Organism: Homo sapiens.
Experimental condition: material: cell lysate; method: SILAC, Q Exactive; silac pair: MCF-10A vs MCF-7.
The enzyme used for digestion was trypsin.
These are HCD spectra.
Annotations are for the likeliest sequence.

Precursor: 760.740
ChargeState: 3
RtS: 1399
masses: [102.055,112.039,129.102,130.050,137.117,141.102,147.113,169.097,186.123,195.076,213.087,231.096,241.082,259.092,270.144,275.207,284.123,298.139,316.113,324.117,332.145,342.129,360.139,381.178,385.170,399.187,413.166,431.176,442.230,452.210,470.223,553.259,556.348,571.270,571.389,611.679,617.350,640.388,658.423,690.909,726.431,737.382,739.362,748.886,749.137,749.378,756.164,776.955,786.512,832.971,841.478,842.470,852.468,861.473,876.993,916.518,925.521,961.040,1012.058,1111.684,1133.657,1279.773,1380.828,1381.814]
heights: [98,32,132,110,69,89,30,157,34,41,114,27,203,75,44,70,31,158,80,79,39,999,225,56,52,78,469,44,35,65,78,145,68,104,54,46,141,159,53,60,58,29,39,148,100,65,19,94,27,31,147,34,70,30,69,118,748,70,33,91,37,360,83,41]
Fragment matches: y1 +K 147.113, y2 +K 275.207, y5 +PAK 571.389, y6 +S 658.423, y7 +K 786.512, y10 +PVE 1111.684, y10 2+ 556.348, y12 +PA 1279.773, y12 2+ 640.388, y13 +T 1380.828, y13 2+ 690.909, y14 2+ +A 726.431, y15 2+ +T 776.955, y16 2+ +E 841.478, y17 2+ +A 876.993, y18 2+ +P 925.521, y19 2+ +A 961.040, b1 +(+42.01)-S 130.050, b2 +E 259.092, b3 +T 360.139, b4 +A 431.176, y1-H2O 129.102, y16-NH3 2+ 832.971, y18-H2O 2+ 916.518, b2-H2O 241.082, b3-H2O 342.129, b4-H2O 413.166, a1 102.055, a2 231.096, a3 332.145, internal AP-CO 141.102, internal AP 169.097, internal TAP 270.144, internal PAE 298.139, internal ETAP 399.187, internal EKSP 442.230, internal PAETA 470.223, internal PAETAT 571.270
Best match: (+42.01)-SETAPAETATPAPVEKSPAKKK (very strong)
PTMs: acetylation on the N-terminus
Monoisotopic mass: 2279.2009 Da
Intensity explained: 77%
Bond coverage: 16 of 21
Precursor neutral mass: 2279.198 Da